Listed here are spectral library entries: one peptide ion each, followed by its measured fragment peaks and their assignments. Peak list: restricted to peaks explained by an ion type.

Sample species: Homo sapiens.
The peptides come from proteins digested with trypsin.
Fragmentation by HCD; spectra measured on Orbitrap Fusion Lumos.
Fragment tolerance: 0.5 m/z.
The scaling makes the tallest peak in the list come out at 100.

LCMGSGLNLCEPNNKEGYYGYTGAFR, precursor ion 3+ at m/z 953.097
136.12,23 <immonium Y>;175.07,15 <y(1)+>;189.16,15 <a(2)+>
217.15,24 <b(2)+>;450.28,14 <y(4)+>;551.30,16 <y(5)+>
714.40,16 <y(6)+>;759.37,14 <b(8)-NH3+>;771.46,46 <y(7)+>
772.39,27 <y(7)+ M+1>;869.33,100 <y(15)++>;933.74,12 <y(16)++>
934.41,38 <y(8)+>;1041.71,26 <y(18)++>;1097.54,14 <y(9)+>
1098.77,69 <y(19)++>;1154.57,48 <y(10)+>;1183.66,23 <y(21)++>
1256.07,40 <y(23)++>;1283.56,30 <y(11)+>;1284.54,25 <y(11)+ M+1>
Estimated probability: 0.99